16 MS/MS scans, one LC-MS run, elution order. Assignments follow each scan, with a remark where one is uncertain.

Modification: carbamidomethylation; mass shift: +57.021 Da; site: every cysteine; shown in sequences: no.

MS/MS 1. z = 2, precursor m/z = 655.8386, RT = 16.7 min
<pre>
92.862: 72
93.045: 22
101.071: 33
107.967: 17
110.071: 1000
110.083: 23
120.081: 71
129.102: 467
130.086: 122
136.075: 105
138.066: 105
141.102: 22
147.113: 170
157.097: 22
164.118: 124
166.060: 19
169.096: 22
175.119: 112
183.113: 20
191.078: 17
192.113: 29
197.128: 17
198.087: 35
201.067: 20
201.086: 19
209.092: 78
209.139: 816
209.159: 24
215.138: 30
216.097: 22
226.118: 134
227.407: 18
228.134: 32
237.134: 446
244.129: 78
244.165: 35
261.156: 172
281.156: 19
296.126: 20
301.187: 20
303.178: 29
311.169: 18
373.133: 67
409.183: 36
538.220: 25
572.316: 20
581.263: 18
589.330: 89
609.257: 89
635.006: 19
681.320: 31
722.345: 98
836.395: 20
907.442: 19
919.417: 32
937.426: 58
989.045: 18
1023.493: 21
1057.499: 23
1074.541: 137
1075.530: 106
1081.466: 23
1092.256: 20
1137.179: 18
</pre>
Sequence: HVGDEAIGGTLNK, probability 0.99
Fragment matches: imm H (110.071), y(1)-H2O+ (129.102), y(1)-NH3+ (130.086), y(1)+ (147.113), internal VG (157.097), internal TL-H2O (197.128), internal GGT-H2O (198.087), internal EA (201.086), a(2)+ (209.139), internal TL (215.138), internal GGT (216.097), internal LN (228.134), b(2)+ (237.134), y(2)-NH3+ (244.129), y(2)+ (261.156), b(6)-H2O++ (296.126), internal GDEA (373.133), b(4)+ (409.183), b(5)+ (538.220), a(6)+ (581.263), y(6)+ (589.330), b(6)+ (609.257), b(7)+ (722.345), b(9)+ (836.395), y(11)+ (1074.541)

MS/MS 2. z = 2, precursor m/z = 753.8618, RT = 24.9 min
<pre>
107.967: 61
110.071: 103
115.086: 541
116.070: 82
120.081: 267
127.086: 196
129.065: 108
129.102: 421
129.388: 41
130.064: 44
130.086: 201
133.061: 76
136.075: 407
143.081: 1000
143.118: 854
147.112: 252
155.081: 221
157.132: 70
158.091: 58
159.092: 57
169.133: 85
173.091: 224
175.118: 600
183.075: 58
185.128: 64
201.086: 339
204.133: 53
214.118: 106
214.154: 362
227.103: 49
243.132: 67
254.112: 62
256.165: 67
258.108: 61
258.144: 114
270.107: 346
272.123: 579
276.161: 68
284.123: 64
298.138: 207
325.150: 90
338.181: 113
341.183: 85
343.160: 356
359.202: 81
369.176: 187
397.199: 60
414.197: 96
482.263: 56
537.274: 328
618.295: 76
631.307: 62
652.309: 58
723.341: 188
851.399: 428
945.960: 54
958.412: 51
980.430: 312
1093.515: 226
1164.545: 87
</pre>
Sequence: AAEAALEQADAQYR, probability 0.99
Fragment matches: a(2)+ (115.086), imm Y (136.075), b(2)+ (143.081), internal AL-CO (157.132), y(1)-NH3+ (158.091), internal AE-CO (173.091), y(1)+ (175.118), internal AE-H2O (183.075), internal AL (185.128), internal AE (201.086), internal LE (243.132), b(3)-H2O+ (254.112), internal AAL (256.165), internal EQ (258.108), b(3)+ (272.123), b(4)-H2O+ (325.150), y(2)+ (338.181), b(4)+ (343.160), b(5)+ (414.197), y(4)+ (537.274), y(11)++ (618.295), y(5)+ (652.309), y(6)+ (723.341), y(7)+ (851.399), y(8)+ (980.430), y(9)+ (1093.515), y(10)+ (1164.545)

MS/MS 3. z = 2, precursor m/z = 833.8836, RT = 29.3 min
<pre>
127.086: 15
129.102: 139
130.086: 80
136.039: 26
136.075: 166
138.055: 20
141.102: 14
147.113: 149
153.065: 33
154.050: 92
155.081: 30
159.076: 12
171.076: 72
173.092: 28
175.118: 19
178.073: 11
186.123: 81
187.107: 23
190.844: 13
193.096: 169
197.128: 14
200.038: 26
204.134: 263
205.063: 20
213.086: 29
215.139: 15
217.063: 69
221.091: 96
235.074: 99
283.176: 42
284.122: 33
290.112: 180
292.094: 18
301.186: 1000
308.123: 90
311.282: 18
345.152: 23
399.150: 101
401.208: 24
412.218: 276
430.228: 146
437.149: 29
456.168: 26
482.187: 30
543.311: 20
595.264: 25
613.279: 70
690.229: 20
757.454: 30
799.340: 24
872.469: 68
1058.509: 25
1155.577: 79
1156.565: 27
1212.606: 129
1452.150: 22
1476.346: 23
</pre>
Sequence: GYSM[Oxidation]GPDADTLIEPGK, probability 0.99
Fragment matches: internal GP-CO (127.086), y(1)-H2O+ (129.102), y(1)-NH3+ (130.086), imm Y (136.075), y(1)+ (147.113), internal GP (155.081), y(2)-H2O+ (186.123), y(2)-NH3+ (187.107), a(2)+ (193.096), internal TL-H2O (197.128), y(2)+ (204.134), internal M[Oxidation]G (205.063), internal PD (213.086), internal TL (215.139), internal SM[Oxidation]-H2O (217.063), b(2)+ (221.091), internal SM[Oxidation] (235.074), y(3)-H2O+ (283.176), internal PDA (284.122), b(3)-H2O+ (290.112), internal SM[Oxidation]G (292.094), y(3)+ (301.186), b(3)+ (308.123), internal PDAD (399.150), y(4)-H2O+ (412.218), y(4)+ (430.228), b(4)-H2O+ (437.149), y(5)+ (543.311), internal PDADTL (613.279), y(8)+ (872.469), y(11)+ (1155.577), y(12)+ (1212.606)

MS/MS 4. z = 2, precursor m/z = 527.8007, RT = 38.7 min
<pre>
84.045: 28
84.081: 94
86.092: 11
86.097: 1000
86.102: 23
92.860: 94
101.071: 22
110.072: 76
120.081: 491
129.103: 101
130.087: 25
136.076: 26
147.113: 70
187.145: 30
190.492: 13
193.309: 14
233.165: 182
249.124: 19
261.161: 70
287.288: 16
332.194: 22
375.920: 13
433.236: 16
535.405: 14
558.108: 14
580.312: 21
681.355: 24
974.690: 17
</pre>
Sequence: LFITFTGQK, probability 0.95
Fragment matches: imm Q-NH3 (84.045), imm K-NH3 (84.081), imm L/I (86.097), imm Q (101.071), imm F (120.081), y(1)-H2O+ (129.103), y(1)-NH3+ (130.087), y(1)+ (147.113), a(2)+ (233.165), internal TF (249.124), b(2)+ (261.161), y(3)+ (332.194), y(4)+ (433.236), y(5)+ (580.312), y(6)+ (681.355)

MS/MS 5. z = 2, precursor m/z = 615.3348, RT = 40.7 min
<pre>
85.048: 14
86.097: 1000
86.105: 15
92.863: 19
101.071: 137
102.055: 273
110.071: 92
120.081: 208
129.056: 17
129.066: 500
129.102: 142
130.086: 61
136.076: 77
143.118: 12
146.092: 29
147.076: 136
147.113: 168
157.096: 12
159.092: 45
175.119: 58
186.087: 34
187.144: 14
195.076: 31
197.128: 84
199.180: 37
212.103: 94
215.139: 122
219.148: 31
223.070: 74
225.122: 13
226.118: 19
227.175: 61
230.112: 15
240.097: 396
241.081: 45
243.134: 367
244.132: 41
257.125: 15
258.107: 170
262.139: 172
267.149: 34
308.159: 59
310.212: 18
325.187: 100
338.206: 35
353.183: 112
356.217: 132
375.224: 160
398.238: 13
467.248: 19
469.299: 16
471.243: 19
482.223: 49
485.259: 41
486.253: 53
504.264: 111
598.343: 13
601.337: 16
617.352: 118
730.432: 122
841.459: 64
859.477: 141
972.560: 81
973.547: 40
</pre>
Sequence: EQIELLELDK, probability 0.99
Fragment matches: imm L/I (86.097), imm Q (101.071), a(1)+ (102.055), y(1)-H2O+ (129.102), y(1)-NH3+ (130.086), y(1)+ (147.113), internal LL-CO (199.180), internal IE-CO (215.139), internal IE-H2O (225.122), internal LL (227.175), a(2)+ (230.112), b(2)-H2O+ (240.097), b(2)-NH3+ (241.081), internal IE (243.134), y(2)-H2O+ (244.132), b(2)+ (258.107), y(2)+ (262.139), internal IEL-H2O (338.206), b(3)-H2O+ (353.183), internal IEL (356.217), y(3)+ (375.224), internal IELL (469.299), internal LELD (471.243), b(4)-H2O+ (482.223), internal ELLE (485.259), y(4)-H2O+ (486.253), y(4)+ (504.264), y(5)+ (617.352), y(6)+ (730.432), y(7)-H2O+ (841.459), y(7)+ (859.477), y(8)+ (972.560)

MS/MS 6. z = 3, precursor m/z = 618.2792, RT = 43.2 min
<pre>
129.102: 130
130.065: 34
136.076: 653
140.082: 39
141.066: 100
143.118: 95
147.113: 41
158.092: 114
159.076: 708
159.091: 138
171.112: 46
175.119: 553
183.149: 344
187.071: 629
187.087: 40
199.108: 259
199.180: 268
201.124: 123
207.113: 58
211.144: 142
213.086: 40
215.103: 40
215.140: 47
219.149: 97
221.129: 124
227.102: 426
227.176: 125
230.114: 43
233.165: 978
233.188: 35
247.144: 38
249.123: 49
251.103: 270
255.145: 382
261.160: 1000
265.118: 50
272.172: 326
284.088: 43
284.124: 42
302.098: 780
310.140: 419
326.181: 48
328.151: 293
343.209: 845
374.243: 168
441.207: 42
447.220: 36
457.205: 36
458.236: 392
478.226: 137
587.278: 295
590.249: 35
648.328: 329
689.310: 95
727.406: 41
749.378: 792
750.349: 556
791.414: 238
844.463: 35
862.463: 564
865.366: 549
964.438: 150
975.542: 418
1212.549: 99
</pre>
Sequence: DADLPETFVDYEDAPR, probability 0.99
Fragment matches: imm Y (136.076), y(1)-NH3+ (158.092), a(2)+ (159.076), y(1)+ (175.119), internal LP-CO (183.149), b(2)+ (187.071), internal PE-CO (199.108), internal LP (211.144), internal VD (215.103), internal FV-CO (219.149), internal TF-CO (221.129), internal PE (227.102), internal FV (247.144), internal TF (249.123), y(2)-NH3+ (255.145), y(2)+ (272.172), b(3)-H2O+ (284.088), internal DAP (284.124), b(3)+ (302.098), internal PET-H2O (310.140), y(3)-NH3+ (326.181), internal PET (328.151), y(3)+ (343.209), y(4)-NH3+ (441.207), y(4)+ (458.236), y(5)+ (587.278), internal PETFVD (689.310), y(7)+ (865.366), y(8)+ (964.438), y(10)+ (1212.549)

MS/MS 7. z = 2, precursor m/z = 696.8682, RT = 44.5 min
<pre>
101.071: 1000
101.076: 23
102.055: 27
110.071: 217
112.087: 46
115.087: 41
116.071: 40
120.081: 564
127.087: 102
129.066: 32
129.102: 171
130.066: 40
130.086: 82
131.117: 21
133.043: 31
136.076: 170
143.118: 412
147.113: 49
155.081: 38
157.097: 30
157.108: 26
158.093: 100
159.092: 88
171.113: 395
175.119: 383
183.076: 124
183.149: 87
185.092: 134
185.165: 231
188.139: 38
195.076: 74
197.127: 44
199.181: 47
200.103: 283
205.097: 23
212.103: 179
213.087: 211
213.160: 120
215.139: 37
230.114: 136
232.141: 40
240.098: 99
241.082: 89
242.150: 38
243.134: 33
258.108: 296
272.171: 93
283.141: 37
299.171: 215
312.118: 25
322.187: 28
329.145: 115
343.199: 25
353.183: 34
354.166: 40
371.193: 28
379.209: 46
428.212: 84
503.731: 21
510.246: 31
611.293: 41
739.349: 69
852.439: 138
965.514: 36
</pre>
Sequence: VAQEILQTMGFR, probability 0.99
Fragment matches: imm Q (101.071), imm E (102.055), imm R-NH3 (112.087), imm F (120.081), a(2)+ (143.118), y(1)-H2O+ (157.108), y(1)-NH3+ (158.093), b(2)+ (171.113), y(1)+ (175.119), b(3)+ (299.171), y(2)+ (322.187), internal AQE (329.145), internal LQT (343.199), internal QEI-H2O (353.183), internal QEI (371.193), y(3)+ (379.209), b(4)+ (428.212), y(4)+ (510.246), y(5)+ (611.293), y(6)+ (739.349), y(7)+ (852.439), y(8)+ (965.514)

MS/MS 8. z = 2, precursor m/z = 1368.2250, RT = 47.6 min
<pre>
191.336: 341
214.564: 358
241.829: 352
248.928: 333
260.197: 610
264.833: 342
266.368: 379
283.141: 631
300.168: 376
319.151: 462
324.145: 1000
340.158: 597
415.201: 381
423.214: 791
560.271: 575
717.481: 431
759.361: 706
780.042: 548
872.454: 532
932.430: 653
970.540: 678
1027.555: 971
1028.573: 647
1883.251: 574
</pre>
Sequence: WHVHAQINVEGGGPIIGPGQWIEIK, probability 0.90
Fragment matches: y(2)+ (260.197), internal PGQ (283.141), internal WI (300.168), b(2)+ (324.145), internal GPGQ (340.158), b(3)+ (423.214), b(4)+ (560.271), b(6)+ (759.361), b(7)+ (872.454), y(8)+ (970.540), y(9)+ (1027.555)

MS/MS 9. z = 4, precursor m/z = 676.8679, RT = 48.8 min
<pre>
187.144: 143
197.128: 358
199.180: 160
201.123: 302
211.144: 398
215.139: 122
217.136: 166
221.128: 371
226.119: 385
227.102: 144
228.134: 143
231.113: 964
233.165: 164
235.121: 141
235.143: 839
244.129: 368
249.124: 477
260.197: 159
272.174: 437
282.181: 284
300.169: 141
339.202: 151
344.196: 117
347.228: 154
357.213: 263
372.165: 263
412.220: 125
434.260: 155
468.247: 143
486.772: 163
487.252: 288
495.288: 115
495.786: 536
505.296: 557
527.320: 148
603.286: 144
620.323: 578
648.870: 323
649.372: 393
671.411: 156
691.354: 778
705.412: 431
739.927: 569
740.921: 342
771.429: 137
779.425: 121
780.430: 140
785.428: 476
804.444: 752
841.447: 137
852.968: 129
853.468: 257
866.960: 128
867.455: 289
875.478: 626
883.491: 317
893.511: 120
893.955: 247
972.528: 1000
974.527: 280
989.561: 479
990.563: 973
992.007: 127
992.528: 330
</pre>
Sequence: KDLGLFANLRPAICYPALADASSLK, probability 0.99
Fragment matches: b(2)-H2O+ (226.119), b(2)-NH3+ (227.102), b(2)+ (244.129), y(2)+ (260.197), internal PAI (282.181), b(3)-H2O+ (339.202), y(3)+ (347.228), b(3)+ (357.213), y(4)+ (434.260), internal PALAD (468.247), b(9)++ (486.772), y(5)+ (505.296), b(5)+ (527.320), y(6)+ (620.323), b(12)++ (648.870), b(12)++ isotope (649.372), y(7)+ (691.354), b(13)++ (705.412), b(14)++ (785.428), y(8)+ (804.444), b(8)-H2O+ (841.447), b(15)++ (866.960), y(9)+ (875.478), y(10)+ (972.528)

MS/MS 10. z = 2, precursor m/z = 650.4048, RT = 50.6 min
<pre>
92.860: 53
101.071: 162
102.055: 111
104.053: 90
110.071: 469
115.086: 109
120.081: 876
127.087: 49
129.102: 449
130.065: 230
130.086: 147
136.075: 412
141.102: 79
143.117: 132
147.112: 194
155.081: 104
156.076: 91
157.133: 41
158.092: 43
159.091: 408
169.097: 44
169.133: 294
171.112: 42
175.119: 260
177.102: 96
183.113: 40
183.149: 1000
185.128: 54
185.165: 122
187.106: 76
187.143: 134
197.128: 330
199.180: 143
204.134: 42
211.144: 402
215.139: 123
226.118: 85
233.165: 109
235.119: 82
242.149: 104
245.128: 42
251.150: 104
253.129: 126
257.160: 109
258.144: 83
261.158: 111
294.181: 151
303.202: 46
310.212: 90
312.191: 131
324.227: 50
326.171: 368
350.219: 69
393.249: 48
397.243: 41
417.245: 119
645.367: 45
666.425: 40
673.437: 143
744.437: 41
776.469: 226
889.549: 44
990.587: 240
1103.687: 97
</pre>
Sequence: VPLTIFLVNGVK, probability 0.99
Fragment matches: imm F (120.081), y(1)-H2O+ (129.102), y(1)-NH3+ (130.086), y(1)+ (147.112), a(2)+ (169.133), b(2)+ (197.128), internal PLT-H2O (294.181), y(3)+ (303.202), b(3)+ (310.212), internal PLT (312.191), b(4)-H2O+ (393.249), y(4)+ (417.245), y(7)+ (776.469), y(8)+ (889.549), y(9)+ (990.587), y(10)+ (1103.687)

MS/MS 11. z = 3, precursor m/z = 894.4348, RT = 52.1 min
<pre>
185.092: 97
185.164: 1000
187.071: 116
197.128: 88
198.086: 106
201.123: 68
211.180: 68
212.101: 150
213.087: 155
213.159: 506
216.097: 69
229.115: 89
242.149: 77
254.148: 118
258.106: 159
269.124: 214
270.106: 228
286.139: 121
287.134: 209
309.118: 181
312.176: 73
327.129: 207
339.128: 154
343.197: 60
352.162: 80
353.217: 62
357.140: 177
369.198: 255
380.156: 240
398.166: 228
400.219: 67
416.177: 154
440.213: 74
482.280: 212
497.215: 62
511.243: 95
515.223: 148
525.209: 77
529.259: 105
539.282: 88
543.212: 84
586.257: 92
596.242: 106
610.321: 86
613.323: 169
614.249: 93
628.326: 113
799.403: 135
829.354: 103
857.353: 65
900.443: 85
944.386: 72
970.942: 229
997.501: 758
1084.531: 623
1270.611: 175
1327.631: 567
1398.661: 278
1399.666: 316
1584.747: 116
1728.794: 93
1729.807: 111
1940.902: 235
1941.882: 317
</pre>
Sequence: LVEGASAIPDGAW[Oxidation]AGWSPTWMLGHR, probability 0.75; LVEGASAIP[Oxidation]DGAWAGWSPTWMLGHR, probability 0.25
Same sequence; the site is what is uncertain.
Fragment matches under the best match: internal SP (185.092), a(2)+ (185.164), internal EG (187.071), internal GAS-H2O (198.086), internal VE-CO (201.123), internal PD (213.087), b(2)+ (213.159), internal GAS (216.097), internal VE (229.115), internal EGA (258.106), internal PDG (270.106), internal VEG (286.139), internal GASA (287.134), y(2)+ (312.176), internal ASAI (343.197), y(3)+ (369.198), y(4)+ (482.280), b(6)-H2O+ (539.282), b(7)-H2O+ (610.321), y(5)+ (613.323), b(7)+ (628.326), y(6)+ (799.403), y(7)+ (900.443), y(17)++ (970.942), y(8)+ (997.501), y(9)+ (1084.531), y(10)+ (1270.611), y(11)+ (1327.631), y(12)+ (1398.661), y(12)+ isotope (1399.666), y(15)+ (1728.794), y(15)+ isotope (1729.807)

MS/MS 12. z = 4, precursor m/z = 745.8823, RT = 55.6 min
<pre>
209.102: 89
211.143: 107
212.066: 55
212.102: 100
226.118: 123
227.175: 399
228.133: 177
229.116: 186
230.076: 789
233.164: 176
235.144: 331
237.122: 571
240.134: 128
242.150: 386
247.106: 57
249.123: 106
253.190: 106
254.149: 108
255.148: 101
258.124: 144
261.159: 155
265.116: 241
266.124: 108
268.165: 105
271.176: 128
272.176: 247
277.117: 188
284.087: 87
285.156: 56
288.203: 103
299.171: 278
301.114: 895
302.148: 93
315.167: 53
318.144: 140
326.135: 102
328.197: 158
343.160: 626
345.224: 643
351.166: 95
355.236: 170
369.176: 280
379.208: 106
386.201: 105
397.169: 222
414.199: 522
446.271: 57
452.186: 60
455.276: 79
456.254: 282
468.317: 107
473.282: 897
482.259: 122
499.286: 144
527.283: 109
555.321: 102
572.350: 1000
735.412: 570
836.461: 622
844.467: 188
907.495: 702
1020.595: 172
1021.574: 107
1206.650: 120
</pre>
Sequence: IANDLFEADQHAAHGLAWLATYVQGLR, probability 0.90
Fragment matches: internal HA (209.102), internal VQ (228.133), internal DL (229.116), internal ND (230.076), internal LF-CO (233.164), internal TY-CO (237.122), internal GLA (242.150), internal TY-H2O (247.106), internal FE-CO (249.123), internal AW (258.124), internal LF (261.159), internal TY (265.116), internal QH (266.124), a(3)+ (271.176), internal FE (277.117), internal VQG (285.156), y(2)+ (288.203), b(3)+ (299.171), internal AND (301.114), y(3)-NH3+ (328.197), internal NDL (343.160), y(3)+ (345.224), internal AHGL (379.208), a(4)+ (386.201), b(4)-NH3+ (397.169), b(4)+ (414.199), internal ADQH (452.186), y(4)-NH3+ (456.254), y(4)+ (473.282), a(5)+ (499.286), b(5)+ (527.283), y(5)-NH3+ (555.321), y(5)+ (572.350), y(6)+ (735.412), y(7)+ (836.461), y(8)+ (907.495), y(10)+ (1206.650)

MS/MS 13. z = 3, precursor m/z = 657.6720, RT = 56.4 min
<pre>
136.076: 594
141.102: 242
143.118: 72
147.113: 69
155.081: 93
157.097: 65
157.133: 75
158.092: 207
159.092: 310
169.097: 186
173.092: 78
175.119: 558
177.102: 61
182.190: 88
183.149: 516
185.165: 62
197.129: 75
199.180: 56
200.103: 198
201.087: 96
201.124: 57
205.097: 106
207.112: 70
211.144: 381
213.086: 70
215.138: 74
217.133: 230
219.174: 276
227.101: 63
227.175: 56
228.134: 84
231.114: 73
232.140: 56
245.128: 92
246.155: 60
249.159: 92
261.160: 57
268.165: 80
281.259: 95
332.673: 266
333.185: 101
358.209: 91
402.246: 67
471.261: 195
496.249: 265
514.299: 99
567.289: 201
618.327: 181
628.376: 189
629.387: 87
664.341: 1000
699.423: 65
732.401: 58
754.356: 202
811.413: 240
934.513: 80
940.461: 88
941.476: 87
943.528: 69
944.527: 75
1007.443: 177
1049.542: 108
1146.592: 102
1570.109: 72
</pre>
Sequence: FGLPIFGLAEDFPAYSAR, probability 0.99
Fragment matches: imm Y (136.076), y(1)-NH3+ (158.092), y(1)+ (175.119), a(2)+ (177.102), b(2)+ (205.097), y(2)+ (246.155), internal GLP (268.165), y(6)++ (332.673), y(3)+ (333.185), internal PIF (358.209), y(4)+ (496.249), y(5)+ (567.289), y(6)+ (664.341), b(7)+ (732.401), y(7)+ (811.413)

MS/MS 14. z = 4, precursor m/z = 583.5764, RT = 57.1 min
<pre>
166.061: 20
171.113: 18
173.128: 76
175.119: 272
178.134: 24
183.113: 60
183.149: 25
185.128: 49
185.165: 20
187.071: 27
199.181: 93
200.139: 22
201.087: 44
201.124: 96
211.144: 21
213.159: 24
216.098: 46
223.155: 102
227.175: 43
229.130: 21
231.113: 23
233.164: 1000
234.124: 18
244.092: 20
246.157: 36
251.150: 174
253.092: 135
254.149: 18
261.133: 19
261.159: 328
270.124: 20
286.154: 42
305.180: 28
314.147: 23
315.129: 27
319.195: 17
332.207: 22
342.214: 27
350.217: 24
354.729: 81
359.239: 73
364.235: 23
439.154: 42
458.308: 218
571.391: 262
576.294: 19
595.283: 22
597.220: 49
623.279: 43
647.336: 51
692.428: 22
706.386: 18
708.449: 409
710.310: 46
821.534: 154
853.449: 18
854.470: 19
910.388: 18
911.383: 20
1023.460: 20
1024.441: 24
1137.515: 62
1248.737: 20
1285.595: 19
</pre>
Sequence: IFISAGEHDLAENIIHLVLAR, probability 0.90
Fragment matches: internal IS-CO (173.128), y(1)+ (175.119), internal IS-H2O (183.113), internal LA (185.128), internal LV-CO (185.165), internal GE (187.071), internal II-CO (199.181), internal AE (201.087), internal IS (201.124), internal LV (213.159), internal SAG (216.098), internal IH-CO (223.155), internal II (227.175), y(2)-NH3+ (229.130), a(2)+ (233.164), internal EN (244.092), y(2)+ (246.157), internal IH (251.150), internal HD (253.092), b(2)+ (261.159), internal AEN (315.129), y(3)-NH3+ (342.214), internal HLV (350.217), y(6)++ (354.729), y(3)+ (359.239), internal IIH (364.235), internal GEHD (439.154), y(4)+ (458.308), y(5)+ (571.391), y(6)+ (708.449), y(7)+ (821.534), y(11)+ (1248.737)

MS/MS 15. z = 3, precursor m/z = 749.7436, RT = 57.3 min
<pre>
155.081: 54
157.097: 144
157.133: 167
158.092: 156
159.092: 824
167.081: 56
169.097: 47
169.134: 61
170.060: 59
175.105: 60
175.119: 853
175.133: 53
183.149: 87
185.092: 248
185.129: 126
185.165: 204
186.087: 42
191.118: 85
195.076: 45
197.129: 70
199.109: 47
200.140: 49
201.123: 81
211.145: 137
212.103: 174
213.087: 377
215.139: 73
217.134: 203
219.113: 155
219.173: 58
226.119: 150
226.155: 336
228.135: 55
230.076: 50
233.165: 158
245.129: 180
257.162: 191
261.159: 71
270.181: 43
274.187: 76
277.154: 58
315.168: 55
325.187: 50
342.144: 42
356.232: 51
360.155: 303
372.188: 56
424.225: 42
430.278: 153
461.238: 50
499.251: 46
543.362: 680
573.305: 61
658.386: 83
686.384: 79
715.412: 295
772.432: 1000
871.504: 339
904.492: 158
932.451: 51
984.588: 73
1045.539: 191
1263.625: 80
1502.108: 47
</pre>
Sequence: DPFPKPSYLFALVGGDLGVVR, probability 0.99
Fragment matches: internal VG (157.097), internal AL-CO (157.133), y(1)-NH3+ (158.092), y(1)+ (175.119), a(2)+ (185.092), internal AL (185.129), internal FA-CO (191.118), b(2)-H2O+ (195.076), b(2)+ (213.087), internal PF-CO (217.134), internal FA (219.113), internal PK (226.155), internal GGD (230.076), internal LF-CO (233.165), internal PF (245.129), y(2)-NH3+ (257.162), internal LF (261.159), internal LVG (270.181), y(2)+ (274.187), internal YL (277.154), b(3)-H2O+ (342.144), y(3)-NH3+ (356.232), b(3)+ (360.155), internal YLF (424.225), y(4)+ (430.278), internal PSYL (461.238), y(5)+ (543.362), internal PKPSY (573.305), y(6)+ (658.386), internal PKPSYL (686.384), y(7)+ (715.412), y(8)+ (772.432), y(9)+ (871.504), b(8)+ (932.451), y(10)+ (984.588), b(9)+ (1045.539)

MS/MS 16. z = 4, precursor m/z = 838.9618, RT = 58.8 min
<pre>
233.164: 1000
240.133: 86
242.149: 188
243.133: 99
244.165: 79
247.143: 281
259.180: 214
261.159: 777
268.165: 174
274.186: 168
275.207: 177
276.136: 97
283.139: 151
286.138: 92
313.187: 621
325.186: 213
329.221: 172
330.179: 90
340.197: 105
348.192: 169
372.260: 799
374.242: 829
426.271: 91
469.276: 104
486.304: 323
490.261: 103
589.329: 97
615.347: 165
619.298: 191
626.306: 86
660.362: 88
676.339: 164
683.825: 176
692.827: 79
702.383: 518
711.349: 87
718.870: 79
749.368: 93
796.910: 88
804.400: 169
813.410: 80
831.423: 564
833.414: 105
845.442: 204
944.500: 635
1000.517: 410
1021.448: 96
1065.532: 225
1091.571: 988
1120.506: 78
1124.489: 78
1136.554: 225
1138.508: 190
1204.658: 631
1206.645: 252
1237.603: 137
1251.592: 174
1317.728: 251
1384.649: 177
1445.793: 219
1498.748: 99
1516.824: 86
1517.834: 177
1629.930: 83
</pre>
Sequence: IIFLTGPVEDHMASVIIAQLLFLESENPKK, probability 0.90
Fragment matches: internal IF-CO (233.164), internal QL (242.149), internal LE (243.133), internal IF (261.159), y(2)+ (275.207), internal IAQ (313.187), internal NPK (340.197), y(3)+ (372.260), b(3)+ (374.242), internal IIAQ (426.271), y(4)-NH3+ (469.276), y(4)+ (486.304), y(5)+ (615.347), y(6)+ (702.383), b(15)-H2O++ (796.910), y(7)-H2O+ (813.410), y(7)+ (831.423), y(8)+ (944.500), y(9)+ (1091.571), y(10)+ (1204.658), y(11)+ (1317.728), y(12)+ (1445.793), y(13)+ (1516.824), y(14)+ (1629.930)

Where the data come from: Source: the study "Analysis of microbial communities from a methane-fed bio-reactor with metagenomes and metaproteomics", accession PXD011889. Digestion: trypsin. Instrument: Q Exactive Plus, HCD.